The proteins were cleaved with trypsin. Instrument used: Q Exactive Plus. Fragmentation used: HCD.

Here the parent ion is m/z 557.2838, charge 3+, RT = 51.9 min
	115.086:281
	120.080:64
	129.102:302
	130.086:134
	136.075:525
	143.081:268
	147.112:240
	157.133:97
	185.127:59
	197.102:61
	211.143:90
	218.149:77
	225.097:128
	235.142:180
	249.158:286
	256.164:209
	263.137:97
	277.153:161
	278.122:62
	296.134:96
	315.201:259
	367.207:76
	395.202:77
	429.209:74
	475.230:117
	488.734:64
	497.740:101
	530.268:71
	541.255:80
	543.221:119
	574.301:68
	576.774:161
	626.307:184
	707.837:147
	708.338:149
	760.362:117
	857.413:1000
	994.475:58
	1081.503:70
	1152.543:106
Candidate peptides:
1. AALYVASHPGEVC(cam)PAK (0.99)
Bonds covered: 13 of 15; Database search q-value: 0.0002; Measured neutral mass: 1668.830 Da; Residues the ladder does not order: G10-E11
Marked peaks:
	115.086:281 a2
	120.080:64 unknown
	129.102:302 y1-H2O
	130.086:134 y1-NH3
	136.075:525 imm(Y)
	143.081:268 b2
	147.112:240 y1
	157.133:97 internal AL-CO
	185.127:59 internal AL
	197.102:61 internal SH-CO
	211.143:90 unknown
	218.149:77 y2
	225.097:128 internal SH
	235.142:180 internal YV-CO
	249.158:286 internal LY-CO
	256.164:209 b3
	263.137:97 internal YV
	277.153:161 internal LY
	278.122:62 internal ASH-H2O
	296.134:96 internal ASH
	315.201:259 y3
	367.207:76 unknown
	395.202:77 internal VASH
	429.209:74 y8^2
	475.230:117 y4
	488.734:64 y9-H2O^2
	497.740:101 y9^2
	530.268:71 unknown
	541.255:80 y10^2
	543.221:119 internal PGEVC(cam)
	574.301:68 y5
	576.774:161 y11^2
	626.307:184 y12^2
	707.837:147 y13^2
	708.338:149 y13^2+i
	760.362:117 y7
	857.413:1000 y8
	994.475:58 y9
	1081.503:70 y10
	1152.543:106 y11